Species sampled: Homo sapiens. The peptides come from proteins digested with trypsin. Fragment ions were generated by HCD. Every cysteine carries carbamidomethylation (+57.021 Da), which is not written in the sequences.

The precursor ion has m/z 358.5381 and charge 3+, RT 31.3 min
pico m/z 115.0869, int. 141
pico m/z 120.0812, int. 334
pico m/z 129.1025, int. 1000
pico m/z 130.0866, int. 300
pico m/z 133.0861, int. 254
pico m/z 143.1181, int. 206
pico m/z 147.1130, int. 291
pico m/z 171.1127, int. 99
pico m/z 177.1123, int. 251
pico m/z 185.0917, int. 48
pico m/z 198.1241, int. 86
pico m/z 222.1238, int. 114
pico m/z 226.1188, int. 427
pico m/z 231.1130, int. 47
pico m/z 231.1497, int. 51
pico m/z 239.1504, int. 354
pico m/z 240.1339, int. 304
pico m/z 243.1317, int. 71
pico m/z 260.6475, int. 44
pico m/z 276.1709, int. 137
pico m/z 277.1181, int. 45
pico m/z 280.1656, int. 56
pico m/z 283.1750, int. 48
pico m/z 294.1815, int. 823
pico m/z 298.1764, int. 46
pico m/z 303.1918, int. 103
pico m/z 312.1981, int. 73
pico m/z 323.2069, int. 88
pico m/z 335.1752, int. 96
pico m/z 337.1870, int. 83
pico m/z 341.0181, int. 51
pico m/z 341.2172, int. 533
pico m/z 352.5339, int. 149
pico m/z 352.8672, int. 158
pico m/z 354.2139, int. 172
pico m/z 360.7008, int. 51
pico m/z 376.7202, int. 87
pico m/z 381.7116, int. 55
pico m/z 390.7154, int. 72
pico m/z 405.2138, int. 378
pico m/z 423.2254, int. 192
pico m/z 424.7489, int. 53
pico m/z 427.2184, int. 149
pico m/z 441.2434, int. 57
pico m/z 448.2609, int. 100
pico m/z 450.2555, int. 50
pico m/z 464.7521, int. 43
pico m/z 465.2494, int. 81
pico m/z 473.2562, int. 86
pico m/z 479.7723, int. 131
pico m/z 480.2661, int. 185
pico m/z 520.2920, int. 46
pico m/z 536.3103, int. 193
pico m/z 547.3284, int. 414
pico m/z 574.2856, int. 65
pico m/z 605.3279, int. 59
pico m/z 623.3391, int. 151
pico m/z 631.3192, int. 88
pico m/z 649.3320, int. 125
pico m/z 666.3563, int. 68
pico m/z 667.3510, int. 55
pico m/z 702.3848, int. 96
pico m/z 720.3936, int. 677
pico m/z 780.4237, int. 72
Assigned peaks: y1 147.1130, y2 294.1815, y3 423.2254, y4 536.3103, y5 623.3391, y6 720.3936, y6++ 360.7008, y7++ 424.7489, b2 226.1188, b3 354.2139, b7 780.4237, b7++ 390.7154, y1-H2O 129.1025, y1-NH3 130.0866, y2-H2O 276.1709, y3-H2O 405.2138, y5-H2O 605.3279, y6-H2O 702.3848, y8-H2O++ 479.7723, y8-NH3++ 480.2661, b3-NH3 337.1870, b5-H2O 520.2920, b5-H2O++ 260.6475, b7-H2O++ 381.7116, a2 198.1241, precursor-H2O+++ 352.5339, precursor-NH3+++ 352.8672, internal-PS 185.0917, internal-EF 277.1181, internal-PSL-H2O 280.1656, internal-PSL 298.1764, internal-PSLE 427.2184, internal-QKPS 441.2434, internal-PSLEF 574.2856, imm(F) 120.0812
Best match: PQKPSLEFK (secure, 99%)
Mods: none
Chemical formula: C50H80N12O14
Calculated mass: 1072.5917 Da
Matched intensity: 63%
Cleavages seen: 7 of 8
Stretches of unproven order: P1-Q2